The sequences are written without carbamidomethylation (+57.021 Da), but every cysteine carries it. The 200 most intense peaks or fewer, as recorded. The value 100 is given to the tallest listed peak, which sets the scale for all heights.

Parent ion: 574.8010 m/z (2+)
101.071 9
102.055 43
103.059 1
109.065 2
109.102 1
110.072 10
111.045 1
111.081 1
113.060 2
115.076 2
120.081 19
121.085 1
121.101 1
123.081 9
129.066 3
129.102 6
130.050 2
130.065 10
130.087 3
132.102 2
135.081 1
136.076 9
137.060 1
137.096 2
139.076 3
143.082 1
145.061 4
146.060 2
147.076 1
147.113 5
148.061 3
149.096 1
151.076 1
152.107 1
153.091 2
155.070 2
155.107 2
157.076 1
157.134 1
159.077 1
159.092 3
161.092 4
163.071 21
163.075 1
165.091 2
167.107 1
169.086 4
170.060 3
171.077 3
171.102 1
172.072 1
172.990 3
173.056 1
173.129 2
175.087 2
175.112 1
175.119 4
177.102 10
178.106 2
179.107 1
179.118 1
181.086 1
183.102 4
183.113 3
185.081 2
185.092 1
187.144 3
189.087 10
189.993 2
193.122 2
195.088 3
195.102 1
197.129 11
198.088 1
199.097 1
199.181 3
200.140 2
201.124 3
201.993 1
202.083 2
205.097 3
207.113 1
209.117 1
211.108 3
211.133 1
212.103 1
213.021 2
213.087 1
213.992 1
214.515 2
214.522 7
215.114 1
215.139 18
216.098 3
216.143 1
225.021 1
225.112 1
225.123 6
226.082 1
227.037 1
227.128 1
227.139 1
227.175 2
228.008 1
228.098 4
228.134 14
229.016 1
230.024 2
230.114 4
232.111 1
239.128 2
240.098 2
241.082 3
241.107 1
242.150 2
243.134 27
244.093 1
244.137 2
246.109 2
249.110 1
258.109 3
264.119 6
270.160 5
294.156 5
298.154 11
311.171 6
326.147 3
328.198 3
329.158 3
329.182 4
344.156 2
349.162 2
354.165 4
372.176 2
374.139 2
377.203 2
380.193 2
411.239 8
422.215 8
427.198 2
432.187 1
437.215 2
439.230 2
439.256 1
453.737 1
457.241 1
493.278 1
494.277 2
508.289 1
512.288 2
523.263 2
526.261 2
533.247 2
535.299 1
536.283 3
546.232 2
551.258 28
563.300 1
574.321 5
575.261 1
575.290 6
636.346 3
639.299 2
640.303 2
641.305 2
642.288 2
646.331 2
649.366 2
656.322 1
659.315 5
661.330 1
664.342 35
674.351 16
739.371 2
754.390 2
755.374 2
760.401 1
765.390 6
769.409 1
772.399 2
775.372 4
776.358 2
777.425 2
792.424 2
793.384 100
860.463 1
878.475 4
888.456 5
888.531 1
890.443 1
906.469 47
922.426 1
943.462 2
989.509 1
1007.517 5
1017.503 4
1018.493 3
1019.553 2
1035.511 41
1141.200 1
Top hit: ELIEEMRTK
Est. probability: 80%
Other contenders: none
Observed mass: 1147.587 Da
Peaks accounted for:
- a1, 102.055
- a1 13C, 103.059
- y1-18, 129.102
- y1-17, 130.087
- y1, 147.113
- a2, 215.139
- a2 13C, 216.143
- b2-18, 225.123
- b2, 243.134
- b2 13C, 244.137
- internal IEE-18, 354.165
- internal IEE, 372.176
- y7^2, 453.737
- y4, 535.299
- internal EEMR, 546.232
- y5-18, 646.331
- y5, 664.342
- y6-18, 775.372
- y6-17, 776.358
- y6, 793.384
- y7-18, 888.456
- y7, 906.469
- y8, 1019.553

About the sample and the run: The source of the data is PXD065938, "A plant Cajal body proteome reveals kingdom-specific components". The sample material stems from Nicotiana benthamiana. Conditions of this sample: material: leaf; extract: streptavidin-enriched biotinylated proteins; treatment: biotin labelling; method: Q Exactive HF, top7; pooled peak list. Enzyme: trypsin. Processing: isotope clusters collapsed and converted to charge 1; other peaks left as measured.